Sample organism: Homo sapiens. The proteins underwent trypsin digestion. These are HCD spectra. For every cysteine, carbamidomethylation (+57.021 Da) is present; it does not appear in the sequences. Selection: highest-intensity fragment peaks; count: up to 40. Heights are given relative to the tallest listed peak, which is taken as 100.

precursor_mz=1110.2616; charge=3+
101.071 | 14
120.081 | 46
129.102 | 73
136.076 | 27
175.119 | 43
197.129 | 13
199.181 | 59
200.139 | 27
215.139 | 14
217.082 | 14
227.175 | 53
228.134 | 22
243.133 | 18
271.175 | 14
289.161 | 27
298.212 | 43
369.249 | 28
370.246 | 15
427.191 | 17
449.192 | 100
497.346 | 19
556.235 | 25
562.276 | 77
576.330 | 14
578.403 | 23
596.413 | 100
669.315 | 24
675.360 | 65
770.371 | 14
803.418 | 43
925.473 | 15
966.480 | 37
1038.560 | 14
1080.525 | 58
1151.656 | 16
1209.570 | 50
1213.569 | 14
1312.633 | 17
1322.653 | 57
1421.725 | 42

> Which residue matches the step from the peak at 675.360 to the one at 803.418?
The observed gap, 128.058, agrees with the residue mass of glutamine (Q), 128.059.

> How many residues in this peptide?
Residue count: 30.

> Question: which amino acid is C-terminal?
R, that is, arginine.

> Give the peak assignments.
175.119 [y1+ +R], 289.161 [y2+ +N], 449.192 [y3+ +C], 562.276 [y4+ +L], 675.360 [y5+ +L], 803.418 [y6+ +Q], 966.480 [y7+ +Y], 1080.525 [y8+ +N], 1209.570 [y9+ +E], 1322.653 [y10+ +L], 1421.725 [y11+ +V], 227.175 [b2+ +LL], 298.212 [b3+ +A], 369.249 [b4+ +A], 497.346 [b5+ +K], 596.413 [b6+ +V], 576.330 [b12++], 578.403 [b6-H2O+], 199.181 [a2+], 197.129 [internal VP], 200.139 [internal AK], 215.139 [internal LT], 217.082 [internal SE], 228.134 [internal LN], 243.133 [internal EL], 271.175 [internal AAK], 370.246 [internal AAKV], 427.191 [internal PSGGQ], 556.235 [internal PSGGQE], 101.071 [Imm-Q], 136.076 [Imm-Y]

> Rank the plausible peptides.
LLAAKVPSGGQELTSELNVVLENYQLLCNR (very strong)

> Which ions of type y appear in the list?
y1, y2, y3, y4, y5, y6, y7, y8, y9, y10 and y11.